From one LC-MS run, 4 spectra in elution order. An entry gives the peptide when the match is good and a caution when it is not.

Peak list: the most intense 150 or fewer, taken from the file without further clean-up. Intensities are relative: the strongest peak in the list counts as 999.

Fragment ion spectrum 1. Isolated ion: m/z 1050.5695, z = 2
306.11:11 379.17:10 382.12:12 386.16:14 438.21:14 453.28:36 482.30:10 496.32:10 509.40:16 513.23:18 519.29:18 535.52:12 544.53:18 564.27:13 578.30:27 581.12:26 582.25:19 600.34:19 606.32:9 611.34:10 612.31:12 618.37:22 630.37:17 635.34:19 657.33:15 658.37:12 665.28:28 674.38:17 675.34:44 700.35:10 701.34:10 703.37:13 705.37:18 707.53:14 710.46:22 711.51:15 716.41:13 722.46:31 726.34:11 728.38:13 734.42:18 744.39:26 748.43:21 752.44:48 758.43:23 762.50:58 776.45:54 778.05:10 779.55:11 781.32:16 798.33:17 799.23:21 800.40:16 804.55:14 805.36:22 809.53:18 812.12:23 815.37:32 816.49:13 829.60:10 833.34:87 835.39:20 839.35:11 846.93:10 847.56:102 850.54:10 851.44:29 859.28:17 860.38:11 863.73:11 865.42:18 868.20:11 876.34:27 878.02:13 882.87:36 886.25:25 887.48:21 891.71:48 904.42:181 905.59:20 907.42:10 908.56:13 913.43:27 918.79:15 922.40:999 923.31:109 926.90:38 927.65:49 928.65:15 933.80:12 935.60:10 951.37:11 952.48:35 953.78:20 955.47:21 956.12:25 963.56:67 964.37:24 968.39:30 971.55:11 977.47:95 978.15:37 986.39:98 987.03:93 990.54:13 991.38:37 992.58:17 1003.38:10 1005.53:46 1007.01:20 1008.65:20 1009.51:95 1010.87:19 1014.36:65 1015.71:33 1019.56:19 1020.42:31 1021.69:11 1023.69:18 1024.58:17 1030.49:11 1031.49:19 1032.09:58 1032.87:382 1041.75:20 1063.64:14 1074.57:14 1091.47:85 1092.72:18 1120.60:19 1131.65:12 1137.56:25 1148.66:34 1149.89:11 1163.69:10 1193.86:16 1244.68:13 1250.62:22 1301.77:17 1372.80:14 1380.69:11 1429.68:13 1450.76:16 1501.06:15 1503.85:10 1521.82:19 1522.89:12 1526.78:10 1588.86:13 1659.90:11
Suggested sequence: KKGQHAAEIQPLAQSH[+57.0215]ATK
Assignment confidence: high, 90%
Precursor mass error: +0.4 ppm
Share of listed intensity explained: 33%
Bond coverage: 6 of 18
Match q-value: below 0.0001
Identified fragments:
710.46: y6-H2O+
799.23: y7+
833.34: b8-NH3+
922.40: y17++
963.56: b9+
964.37: b9+ iso1
977.47: b18++ or y18-H2O++
986.39: y18++
991.38: y9-H2O+
1009.51: y9+
1091.47: b10+
1137.56: y10+
1250.62: y11+

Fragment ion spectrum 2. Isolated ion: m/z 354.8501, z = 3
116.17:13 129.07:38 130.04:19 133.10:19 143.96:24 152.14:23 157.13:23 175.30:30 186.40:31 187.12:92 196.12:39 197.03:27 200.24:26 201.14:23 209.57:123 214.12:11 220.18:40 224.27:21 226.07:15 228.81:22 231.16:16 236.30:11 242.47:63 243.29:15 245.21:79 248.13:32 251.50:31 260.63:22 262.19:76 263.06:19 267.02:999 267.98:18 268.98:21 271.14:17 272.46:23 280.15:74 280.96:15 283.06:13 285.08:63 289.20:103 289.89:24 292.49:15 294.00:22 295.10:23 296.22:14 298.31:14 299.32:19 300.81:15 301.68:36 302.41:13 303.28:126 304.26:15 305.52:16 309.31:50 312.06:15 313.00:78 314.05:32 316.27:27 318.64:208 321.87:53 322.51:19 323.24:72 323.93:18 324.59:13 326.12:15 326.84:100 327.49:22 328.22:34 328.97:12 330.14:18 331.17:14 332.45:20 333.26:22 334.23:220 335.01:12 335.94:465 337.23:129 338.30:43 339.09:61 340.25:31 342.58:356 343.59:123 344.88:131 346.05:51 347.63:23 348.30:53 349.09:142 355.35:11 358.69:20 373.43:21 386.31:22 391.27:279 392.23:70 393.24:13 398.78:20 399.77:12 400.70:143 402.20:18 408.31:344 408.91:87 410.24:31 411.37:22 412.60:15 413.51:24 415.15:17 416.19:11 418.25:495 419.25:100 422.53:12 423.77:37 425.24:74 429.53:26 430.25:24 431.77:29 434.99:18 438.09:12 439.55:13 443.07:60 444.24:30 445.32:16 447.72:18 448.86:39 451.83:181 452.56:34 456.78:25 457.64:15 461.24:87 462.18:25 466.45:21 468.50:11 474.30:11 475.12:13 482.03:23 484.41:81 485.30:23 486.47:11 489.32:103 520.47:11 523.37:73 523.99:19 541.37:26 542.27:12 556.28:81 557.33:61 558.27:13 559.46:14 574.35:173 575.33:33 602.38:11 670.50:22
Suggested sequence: C[+57.0215]SVNLAN[+0.9840]KR
Assignment confidence: very high, 99%
Precursor mass error: -0.3 ppm
Share of listed intensity explained: 22%
Bond coverage: 6 of 8
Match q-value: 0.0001
Identified fragments:
248.13: b2+
303.28: y2+
349.09: precursor-H2O+++
408.31: y7++
418.25: y3+
419.25: y3+ iso1
451.83: y8++
461.24: b4+
462.18: b4+ iso1
489.32: y4+
556.28: b5-H2O+
574.35: b5+
575.33: b5+ iso1

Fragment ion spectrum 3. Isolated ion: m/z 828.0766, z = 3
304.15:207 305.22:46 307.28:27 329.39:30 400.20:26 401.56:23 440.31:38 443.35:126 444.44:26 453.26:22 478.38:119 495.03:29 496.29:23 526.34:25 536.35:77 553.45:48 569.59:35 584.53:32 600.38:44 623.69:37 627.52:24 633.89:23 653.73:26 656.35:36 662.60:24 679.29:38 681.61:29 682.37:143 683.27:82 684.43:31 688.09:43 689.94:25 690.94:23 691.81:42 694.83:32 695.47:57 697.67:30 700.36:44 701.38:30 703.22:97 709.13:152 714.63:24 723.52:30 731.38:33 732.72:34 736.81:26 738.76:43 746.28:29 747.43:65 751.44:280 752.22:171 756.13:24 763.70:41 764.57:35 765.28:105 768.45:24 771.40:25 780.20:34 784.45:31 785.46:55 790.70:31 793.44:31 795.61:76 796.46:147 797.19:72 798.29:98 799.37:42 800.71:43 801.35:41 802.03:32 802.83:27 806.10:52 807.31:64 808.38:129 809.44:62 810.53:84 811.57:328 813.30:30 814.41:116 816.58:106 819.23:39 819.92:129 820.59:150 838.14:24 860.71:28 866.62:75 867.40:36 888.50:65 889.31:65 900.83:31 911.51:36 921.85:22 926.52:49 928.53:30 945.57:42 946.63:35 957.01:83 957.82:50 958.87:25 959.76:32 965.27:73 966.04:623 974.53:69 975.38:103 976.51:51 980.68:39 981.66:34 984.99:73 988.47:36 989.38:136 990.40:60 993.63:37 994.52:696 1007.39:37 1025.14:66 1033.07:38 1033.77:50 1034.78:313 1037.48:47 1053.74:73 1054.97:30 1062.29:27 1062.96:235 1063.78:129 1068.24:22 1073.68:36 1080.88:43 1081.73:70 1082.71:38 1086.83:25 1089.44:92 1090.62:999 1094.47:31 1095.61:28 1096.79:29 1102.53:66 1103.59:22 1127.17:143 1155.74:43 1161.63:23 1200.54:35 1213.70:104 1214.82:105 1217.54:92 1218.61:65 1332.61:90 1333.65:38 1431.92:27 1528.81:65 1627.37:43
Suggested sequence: no reliable match

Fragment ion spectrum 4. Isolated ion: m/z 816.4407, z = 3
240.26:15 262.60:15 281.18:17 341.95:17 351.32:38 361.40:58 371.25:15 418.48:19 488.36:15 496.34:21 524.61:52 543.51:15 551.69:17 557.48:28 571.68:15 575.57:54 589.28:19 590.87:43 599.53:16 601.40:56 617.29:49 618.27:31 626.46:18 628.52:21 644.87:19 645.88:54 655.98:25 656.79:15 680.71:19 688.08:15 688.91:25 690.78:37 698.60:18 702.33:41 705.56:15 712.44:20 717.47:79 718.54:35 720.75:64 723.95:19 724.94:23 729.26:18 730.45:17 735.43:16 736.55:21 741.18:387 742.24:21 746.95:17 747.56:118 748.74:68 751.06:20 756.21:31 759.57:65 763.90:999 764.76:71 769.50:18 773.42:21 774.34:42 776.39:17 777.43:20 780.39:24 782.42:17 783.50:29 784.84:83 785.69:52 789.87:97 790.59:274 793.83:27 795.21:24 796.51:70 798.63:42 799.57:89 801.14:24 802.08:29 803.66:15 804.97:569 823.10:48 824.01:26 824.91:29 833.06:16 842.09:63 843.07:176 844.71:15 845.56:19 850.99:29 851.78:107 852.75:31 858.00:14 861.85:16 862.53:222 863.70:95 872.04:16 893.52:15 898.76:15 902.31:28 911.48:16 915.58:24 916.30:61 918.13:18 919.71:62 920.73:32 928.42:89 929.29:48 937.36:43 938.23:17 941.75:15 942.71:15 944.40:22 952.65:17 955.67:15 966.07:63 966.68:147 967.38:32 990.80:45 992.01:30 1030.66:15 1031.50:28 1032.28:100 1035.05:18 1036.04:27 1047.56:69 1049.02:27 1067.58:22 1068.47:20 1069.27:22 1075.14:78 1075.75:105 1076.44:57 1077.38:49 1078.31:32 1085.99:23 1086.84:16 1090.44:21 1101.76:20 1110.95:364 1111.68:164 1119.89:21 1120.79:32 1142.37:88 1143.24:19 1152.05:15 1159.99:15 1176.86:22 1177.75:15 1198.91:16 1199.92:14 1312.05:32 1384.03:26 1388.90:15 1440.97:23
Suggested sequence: unassigned

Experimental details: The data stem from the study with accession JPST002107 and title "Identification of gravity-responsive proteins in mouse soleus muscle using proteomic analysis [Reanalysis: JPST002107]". The sample derives from Mus musculus. The enzyme used for digestion was trypsin. Spectra were acquired on LTQ Orbitrap Elite. Low-resolution MS/MS; allow 0.5 m/z on fragment masses.